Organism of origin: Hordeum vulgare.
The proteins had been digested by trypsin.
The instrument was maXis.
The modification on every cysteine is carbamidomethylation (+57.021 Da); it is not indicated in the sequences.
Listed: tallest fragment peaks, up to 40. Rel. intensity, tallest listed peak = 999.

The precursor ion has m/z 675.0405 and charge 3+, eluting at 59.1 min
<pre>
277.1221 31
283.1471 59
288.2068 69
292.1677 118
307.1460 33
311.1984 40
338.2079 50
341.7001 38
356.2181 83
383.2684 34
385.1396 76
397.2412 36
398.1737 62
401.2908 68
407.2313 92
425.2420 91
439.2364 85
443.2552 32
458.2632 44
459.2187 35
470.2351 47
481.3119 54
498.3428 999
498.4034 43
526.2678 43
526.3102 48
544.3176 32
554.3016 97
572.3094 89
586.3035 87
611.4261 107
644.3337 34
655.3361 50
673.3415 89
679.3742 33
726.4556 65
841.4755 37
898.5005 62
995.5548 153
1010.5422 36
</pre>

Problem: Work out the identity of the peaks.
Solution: y2 (288.21) | YK internal (292.17) | b3-H2O (338.21) | b3 (356.22) | PGDD internal (385.14) | SFY internal (398.17) | y3 (401.29) | b4-H2O (425.24) | FYK internal (439.24) | b4 (443.26) | y4-NH3 (481.31) | y4 (498.34) | SFYK internal (526.27) | b9-H2O++ (554.30) | b5-H2O (572.31) | FYKF internal (586.30) | y5 (611.43) | y6 (726.46) | y7 (841.48) | y8 (898.50) | y9 (995.55) | b8-H2O (1010.54)

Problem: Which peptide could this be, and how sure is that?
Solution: ELLSFYKFPGDDIPIIR 0.99

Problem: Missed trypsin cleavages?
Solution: The peptide has 1, after K7.

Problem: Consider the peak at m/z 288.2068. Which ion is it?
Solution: m/z 288.2068 is assigned as y2, that is, the last 2 residues (IR), charge 1+.